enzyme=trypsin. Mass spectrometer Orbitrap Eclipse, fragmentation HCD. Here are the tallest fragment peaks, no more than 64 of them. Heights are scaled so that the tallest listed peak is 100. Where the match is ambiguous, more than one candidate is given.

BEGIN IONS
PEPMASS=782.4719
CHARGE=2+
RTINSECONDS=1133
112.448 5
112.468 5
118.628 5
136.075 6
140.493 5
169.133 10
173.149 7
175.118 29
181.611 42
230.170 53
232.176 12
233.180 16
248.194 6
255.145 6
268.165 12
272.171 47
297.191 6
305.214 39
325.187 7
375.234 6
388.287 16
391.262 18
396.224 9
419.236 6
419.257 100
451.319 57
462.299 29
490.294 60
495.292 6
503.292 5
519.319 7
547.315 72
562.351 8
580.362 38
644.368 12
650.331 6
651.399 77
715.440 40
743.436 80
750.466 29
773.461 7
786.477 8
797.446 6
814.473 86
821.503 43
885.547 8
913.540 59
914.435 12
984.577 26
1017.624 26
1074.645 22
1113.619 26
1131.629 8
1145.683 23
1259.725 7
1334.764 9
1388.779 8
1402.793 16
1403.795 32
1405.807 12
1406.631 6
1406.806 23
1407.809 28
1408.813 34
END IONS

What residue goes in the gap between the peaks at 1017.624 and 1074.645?
Spacing 57.021 -> glycine (G), residue mass 57.021.

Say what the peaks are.
y1 +K[TMTpro]	451.319
y2 +E	580.362
y3 +A	651.399
y4 +V	750.466
y5 +A	821.503
y7 +PV	1017.624
y8 +G	1074.645
y9 +A	1145.683
b1 +[TMTpro]-N	419.257
b2 +A	490.294
b3 +G	547.315
b4 +P	644.368
b5 +V	743.436
b6 +A	814.473
b7 +V	913.540
b8 +A	984.577
b9 +E	1113.619
y2-H2O	562.351
b6-NH3	797.446
a1	391.262
a2	462.299
a3	519.319
a5	715.440
a6	786.477
a7	885.547
p-H2O++	773.461
internal PVA	268.165
internal AGPV	325.187
tag ion	305.214

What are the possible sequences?
[TMTpro]-NAGPVAVAEK[TMTpro] - high

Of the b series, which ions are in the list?
b1, b2, b3, b4, b5, b6, b7, b8 and b9.